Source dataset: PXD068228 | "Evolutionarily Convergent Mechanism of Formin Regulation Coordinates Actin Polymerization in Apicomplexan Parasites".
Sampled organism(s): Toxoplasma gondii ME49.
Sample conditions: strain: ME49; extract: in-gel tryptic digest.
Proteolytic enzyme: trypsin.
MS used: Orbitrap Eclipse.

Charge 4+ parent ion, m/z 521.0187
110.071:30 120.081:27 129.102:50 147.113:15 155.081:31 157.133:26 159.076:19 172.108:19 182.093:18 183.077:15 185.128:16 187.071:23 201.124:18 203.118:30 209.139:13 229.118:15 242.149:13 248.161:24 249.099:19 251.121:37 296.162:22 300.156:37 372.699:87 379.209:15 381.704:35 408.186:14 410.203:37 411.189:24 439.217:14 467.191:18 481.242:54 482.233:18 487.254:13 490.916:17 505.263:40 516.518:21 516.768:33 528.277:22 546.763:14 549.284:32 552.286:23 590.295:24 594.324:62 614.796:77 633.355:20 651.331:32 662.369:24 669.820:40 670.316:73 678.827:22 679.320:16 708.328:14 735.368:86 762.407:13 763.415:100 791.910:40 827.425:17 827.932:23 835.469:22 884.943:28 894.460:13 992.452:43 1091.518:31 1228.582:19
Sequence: QALDALLQHVDDEKEQTK, 99%
Formula: C88H145N25O33 | Theoretical neutral mass: 2080.0437 Da | Precursor mass error: +1.0 ppm | Matched intensity: 78% | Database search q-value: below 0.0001 | Source protein: Transmembrane protein (TGME49_212300, S8G5E3) | Residues: 209-226 | Taxon: Toxoplasma gondii | Order taken from the database: Q1-L3, E15-Q16
Ion assignments: 110.071 -> immonium H; 129.102 -> y_1-H2O; 147.113 -> y_1; 157.133 -> internal AL-CO; 159.076 -> internal DA-CO; 172.108 -> a_2; 182.093 -> b_2-H2O; 183.077 -> b_2-NH3; 185.128 -> internal AL; 187.071 -> internal DA; 201.124 -> internal LD-CO; 229.118 -> internal LD; 242.149 -> internal LQ; 248.161 -> y_2; 296.162 -> b_3-NH3; 300.156 -> internal ALD; 372.699 -> y_6-H2O++; 379.209 -> internal LQH; 381.704 -> y_6++; 410.203 -> y_10+++; 411.189 -> b_4-NH3; 439.217 -> y_7++; 467.191 -> internal HVDD; 481.242 -> b_5-H2O; 482.233 -> b_5-NH3; 487.254 -> y_4-H2O; 505.263 -> y_4; 516.518 -> p-H2O++++; 516.768 -> p-NH3++++; 528.277 -> y_13+++; 590.295 -> y_15+++; 594.324 -> b_6-H2O; 614.796 -> y_10++; 633.355 -> y_5; 651.331 -> b_12-H2O++; 669.820 -> y_11-H2O++; 670.316 -> y_11-NH3++; 678.827 -> y_11++; 735.368 -> y_12++; 762.407 -> y_6; 791.910 -> y_13++; 827.425 -> y_14++; 827.932 -> y_14++ isotope; 835.469 -> b_8-H2O; 884.943 -> y_15++; 992.452 -> y_8; 1091.518 -> y_9; 1228.582 -> y_10